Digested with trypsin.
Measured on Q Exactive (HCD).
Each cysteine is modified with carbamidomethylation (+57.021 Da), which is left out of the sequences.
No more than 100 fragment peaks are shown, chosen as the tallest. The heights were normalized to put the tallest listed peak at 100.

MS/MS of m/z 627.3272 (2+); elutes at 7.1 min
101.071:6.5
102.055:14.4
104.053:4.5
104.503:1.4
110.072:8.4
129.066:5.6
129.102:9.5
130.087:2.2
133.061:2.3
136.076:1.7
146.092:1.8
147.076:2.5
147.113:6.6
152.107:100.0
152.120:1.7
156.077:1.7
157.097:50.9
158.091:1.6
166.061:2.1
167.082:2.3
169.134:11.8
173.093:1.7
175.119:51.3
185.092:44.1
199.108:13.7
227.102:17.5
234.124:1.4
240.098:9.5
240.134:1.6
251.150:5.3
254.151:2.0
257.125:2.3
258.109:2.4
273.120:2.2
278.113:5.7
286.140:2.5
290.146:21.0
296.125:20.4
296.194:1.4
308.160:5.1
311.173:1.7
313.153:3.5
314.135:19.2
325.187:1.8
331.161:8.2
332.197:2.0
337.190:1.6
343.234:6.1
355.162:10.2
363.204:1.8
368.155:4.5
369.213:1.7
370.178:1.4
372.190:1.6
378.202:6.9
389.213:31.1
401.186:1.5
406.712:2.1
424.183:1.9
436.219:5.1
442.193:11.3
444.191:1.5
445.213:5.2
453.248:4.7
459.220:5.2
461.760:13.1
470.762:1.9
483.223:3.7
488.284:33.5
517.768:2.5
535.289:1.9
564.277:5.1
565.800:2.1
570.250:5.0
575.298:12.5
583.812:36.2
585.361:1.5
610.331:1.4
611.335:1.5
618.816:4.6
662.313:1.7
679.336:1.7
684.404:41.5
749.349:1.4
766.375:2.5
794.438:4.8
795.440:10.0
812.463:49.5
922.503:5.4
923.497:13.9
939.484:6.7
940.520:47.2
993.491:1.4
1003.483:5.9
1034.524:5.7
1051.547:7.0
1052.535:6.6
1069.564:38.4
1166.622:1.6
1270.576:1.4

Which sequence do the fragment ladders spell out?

The precursor sits at m/z 627.3272 with charge 2+, so the neutral mass is 1252.640 Da.

From the C-terminus, the y series, with water plus one proton (19.018) as its origin:
y1 175.119: +156.101 = R
y2 290.146: +115.027 = D
y3 389.213: +99.067 = V
y4 488.284: +99.071 = V
y? 684.404: +196.120 = a mass that would fit P + V
y? 812.463: +128.059 = Q
y? 940.520: +128.057 = Q
y? 1069.564: +129.044 = E
y? 1166.622: +97.058 = P
What is left from the last y ion to MH+: 87.03 = S

Take a proton (1.007) as the start and read the b series from the N-terminus:
b2 185.092: +184.085 = a mass that would fit P + S
b3 314.135: +129.043 = E
b4 442.193: +128.058 = Q
b5 570.250: +128.057 = Q
b? 766.375: +196.125 = a mass that would fit P + V

These steps get as far as SPEQQ<gap 196.125>VVDR, leaving the gaps open.

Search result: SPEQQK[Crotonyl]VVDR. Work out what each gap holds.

196.125 Da is K[Crotonyl], whose residues add up to 196.121.
Calculated mass 1252.641 Da; observed 1252.640 Da.

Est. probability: 0.99
Interpreted peaks: 101.071 immonium Q, 102.055 immonium E, 157.097 a2, 158.091 y1-NH3, 167.082 b2-H2O, 175.119 y1, 185.092 b2, 199.108 PE-CO internal, 227.102 PE internal, 240.098 EQ-H2O internal, 257.125 QQ internal, 258.109 EQ internal, 273.120 y2-NH3, 286.140 a3, 290.146 y2, 296.125 b3-H2O, 296.194 K[Crotonyl]V internal, 314.135 b3, 325.187 QK[Crotonyl] internal, 355.162 PEQ internal, 372.190 y3-NH3, 389.213 y3, 424.183 b4-H2O, 442.193 b4, 453.248 QQK[Crotonyl] internal, 461.760 y7-H2O(2+), 470.762 y7(2+), 483.223 PEQQ internal, 488.284 y4, 535.289 y8(2+), 570.250 b5, 575.298 y9-NH3(2+), 583.812 y9(2+), 618.816 parent-NH3(2+), 684.404 y5, 749.349 b6-NH3, 766.375 b6, 795.440 y6-NH3, 812.463 y6, 922.503 y7-H2O, 923.497 y7-NH3, 940.520 y7, 1051.547 y8-H2O, 1052.535 y8-NH3, 1069.564 y8, 1166.622 y9